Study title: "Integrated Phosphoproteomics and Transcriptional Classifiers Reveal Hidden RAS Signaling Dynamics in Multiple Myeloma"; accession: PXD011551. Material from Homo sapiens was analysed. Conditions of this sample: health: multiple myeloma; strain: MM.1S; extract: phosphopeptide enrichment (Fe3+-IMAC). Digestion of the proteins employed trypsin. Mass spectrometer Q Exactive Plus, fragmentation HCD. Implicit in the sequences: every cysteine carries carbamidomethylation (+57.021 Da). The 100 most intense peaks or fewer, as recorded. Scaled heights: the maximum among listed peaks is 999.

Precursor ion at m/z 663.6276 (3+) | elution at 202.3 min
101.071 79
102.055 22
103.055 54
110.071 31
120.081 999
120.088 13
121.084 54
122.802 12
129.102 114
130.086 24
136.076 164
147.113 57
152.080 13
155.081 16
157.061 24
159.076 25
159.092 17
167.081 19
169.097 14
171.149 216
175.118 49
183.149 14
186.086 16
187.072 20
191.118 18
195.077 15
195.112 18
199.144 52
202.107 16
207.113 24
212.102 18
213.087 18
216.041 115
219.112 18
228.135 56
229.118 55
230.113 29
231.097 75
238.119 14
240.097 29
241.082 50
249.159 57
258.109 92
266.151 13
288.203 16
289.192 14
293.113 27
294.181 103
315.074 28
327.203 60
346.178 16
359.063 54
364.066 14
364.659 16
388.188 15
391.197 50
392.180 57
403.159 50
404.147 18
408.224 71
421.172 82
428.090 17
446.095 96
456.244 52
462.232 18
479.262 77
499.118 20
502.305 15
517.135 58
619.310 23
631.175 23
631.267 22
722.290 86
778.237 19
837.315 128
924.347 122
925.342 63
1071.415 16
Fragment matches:
147.113 → y(1)
294.181 → y(2)
408.224 → y(3)
479.262 → y(4)
722.290 → y(5)
837.315 → y(6)
924.347 → y(7)
1071.415 → y(8)
199.144 → b(2)
327.203 → b(3)
456.244 → b(4)
619.310 → b(5)
129.102 → y(1)-H2O
130.086 → y(1)-NH3
391.197 → y(3)-NH3
462.232 → y(4)-NH3
171.149 → a(2)
159.076 → int. DA-CO
186.086 → int. AN
187.072 → int. DA
191.118 → int. AF-CO
219.112 → int. AF
228.135 → int. VQ
229.118 → int. ID
230.113 → int. QE-CO
240.097 → int. QE-H2O
258.109 → int. QE
293.113 → int. EY
315.074 → int. Y(+79.97)A
359.063 → int. DY(+79.97)
392.180 → int. YID
403.159 → int. QEY-H2O
421.172 → int. QEY
446.095 → int. SDY(+79.97)
517.135 → int. SDY(+79.97)A
101.071 → immonium Q
102.055 → immonium E
120.081 → immonium F
136.076 → immonium Y
216.041 → immonium Y(ph)
121.084 → immonium F isotope
925.342 → y(7) isotope
Candidate peptides:
* VVQEYIDAFSDY(+79.97)ANFK (99%)
Elemental formula: C89H126N19O31P | Calculated mass: 1987.8605 Da | Precursor error: +0.2 ppm | Bonds covered: 12 of 15 | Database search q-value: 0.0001 | Protein: Receptor-type tyrosine-protein phosphatase alpha (PTPRA, P18433) | Measured neutral mass: 1987.861 Da | Order not shown by the fragments: I6-A8